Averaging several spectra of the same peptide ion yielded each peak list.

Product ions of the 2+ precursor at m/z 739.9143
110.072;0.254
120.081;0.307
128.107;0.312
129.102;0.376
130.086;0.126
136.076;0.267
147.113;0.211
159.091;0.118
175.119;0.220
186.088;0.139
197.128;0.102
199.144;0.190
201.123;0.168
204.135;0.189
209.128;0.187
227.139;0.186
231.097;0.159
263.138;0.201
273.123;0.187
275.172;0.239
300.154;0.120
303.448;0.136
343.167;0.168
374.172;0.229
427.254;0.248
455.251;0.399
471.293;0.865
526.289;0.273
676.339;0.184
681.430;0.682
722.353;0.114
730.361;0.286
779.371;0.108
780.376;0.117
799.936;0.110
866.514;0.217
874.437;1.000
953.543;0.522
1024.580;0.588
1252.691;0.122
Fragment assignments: y(1) 147.11, y(2) 204.14, y(3) 275.17, y(5) 471.29, y(7) 681.43, y(9) 866.51, y(10) 953.54, y(11) 1024.58, y(13) 1252.69, b(2) 227.14, b(4) 455.25, b(5) 526.29, y(1)-H2O 129.10, y(1)-NH3 130.09, b(2)-H2O 209.13, a(1) 128.11, a(2) 199.14, a(4) 427.25, internal GQ 186.09, internal PV 197.13, internal SGQ 273.12, internal ADI 300.15
Ranked matches:
- [+42.0106]-LADIASGQPLPVAGK - 0.99
Modifications: acetylation on the N-terminus
Calculated mass: 1477.8140 Da
Explained intensity: 61%
Protein: Molybdopterin molybdenumtransferase (moeA, P12281)
Residues: 65-79

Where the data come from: The sample material stems from Escherichia coli. The fragments were produced by HCD.